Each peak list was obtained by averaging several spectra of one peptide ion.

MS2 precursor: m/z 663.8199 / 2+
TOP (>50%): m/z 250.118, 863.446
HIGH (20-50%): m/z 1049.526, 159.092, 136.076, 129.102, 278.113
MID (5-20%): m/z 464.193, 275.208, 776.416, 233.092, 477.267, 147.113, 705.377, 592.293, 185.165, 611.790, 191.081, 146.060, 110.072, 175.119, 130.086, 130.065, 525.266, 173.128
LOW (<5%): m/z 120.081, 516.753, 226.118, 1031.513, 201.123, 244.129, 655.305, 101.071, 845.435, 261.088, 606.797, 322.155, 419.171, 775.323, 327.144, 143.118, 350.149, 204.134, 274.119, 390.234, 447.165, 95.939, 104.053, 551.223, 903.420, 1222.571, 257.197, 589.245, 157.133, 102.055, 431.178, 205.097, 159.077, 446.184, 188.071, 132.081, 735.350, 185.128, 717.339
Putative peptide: NYWSALDSDKK
ID confidence: secure
Modified residues: none
Chemical formula: C59H87N15O20
Explained intensity: 81%
Bonds covered: 10 of 10
Protein match: dTDP-glucose 4,6-dehydratase 1 (rfbB, P37759)
Location: 113-123
Order taken from the database: none
Labelled peaks: y1-H2O = 129.102 | y1-NH3 = 130.086 | Imm-Y = 136.076 | y1 = 147.113 | AL-CO internal = 157.133 | SA internal = 159.077 | Imm-W = 159.092 | AL internal = 185.128 | DK internal = 244.129 | a2 = 250.118 | y2-H2O = 257.197 | b2-NH3 = 261.088 | WS internal = 274.119 | y2 = 275.208 | b2 = 278.113 | YW-CO internal = 322.155 | YW internal = 350.149 | y3 = 390.234 | LDSD internal = 431.178 | b3-H2O = 446.184 | b3-NH3 = 447.165 | b3 = 464.193 | y4 = 477.267 | y9-NH3++ = 516.753 | y9++ = 525.266 | b4 = 551.223 | y5 = 592.293 | y10++ = 606.797 | precursor-NH3++ = 655.305 | y6 = 705.377 | b6-H2O = 717.339 | b6 = 735.350 | y7 = 776.416 | y8-H2O = 845.435 | y8 = 863.446 | y9-H2O = 1031.513 | y9 = 1049.526

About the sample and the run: The sample was obtained from Escherichia coli. For these spectra the fragmentation method was HCD.